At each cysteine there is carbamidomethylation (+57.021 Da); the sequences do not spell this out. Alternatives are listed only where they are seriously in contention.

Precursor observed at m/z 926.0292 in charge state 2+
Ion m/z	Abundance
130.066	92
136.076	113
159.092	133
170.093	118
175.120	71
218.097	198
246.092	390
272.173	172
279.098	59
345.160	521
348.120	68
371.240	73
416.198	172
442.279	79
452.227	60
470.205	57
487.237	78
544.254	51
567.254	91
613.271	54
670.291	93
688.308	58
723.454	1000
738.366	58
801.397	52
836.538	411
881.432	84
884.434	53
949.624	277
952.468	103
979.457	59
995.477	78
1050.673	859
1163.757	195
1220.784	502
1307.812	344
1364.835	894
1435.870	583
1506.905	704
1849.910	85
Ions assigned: 175.120 (y1 +R), 272.173 (y2 +P), 371.240 (y3 +V), 442.279 (y4 +A), 723.454 (y7 +PAL), 836.538 (y8 +L), 949.624 (y9 +L), 1050.673 (y10 +T), 1163.757 (y11 +I), 1220.784 (y12 +G), 1307.812 (y13 +S), 1364.835 (y14 +G), 1435.870 (y15 +A), 1506.905 (y16 +A), 246.092 (b2 +NM), 345.160 (b3 +V), 416.198 (b4 +A), 487.237 (b5 +A), 544.254 (b6 +G), 688.308 (b8 +SG), 801.397 (b9 +I), 470.205 (b5-17), 884.434 (b10-18), 218.097 (a2)
Proposed peptide: NMVAAGSGITLLPALAVPR (confidence 99%)
Theoretical neutral mass: 1850.0448 Da
Mass error: -0.5 ppm
Matched intensity: 85%
Residues whose order the peaks leave open: N1-M2, P13-L15

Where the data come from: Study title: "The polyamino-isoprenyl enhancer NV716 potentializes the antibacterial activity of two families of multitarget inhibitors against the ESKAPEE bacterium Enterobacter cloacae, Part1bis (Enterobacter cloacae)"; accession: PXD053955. This one is from Enterobacter cloacae. Recorded for this sample: strain: ATCC 23355; material: cell lysate; extract: streptavidin enrichment of click-labelled proteins. Protein digestion was performed with trypsin. MS/MS acquired on Q Exactive Plus. Peaks come from MaxQuant's processed lists, in which most multiply charged fragments are given as 1+.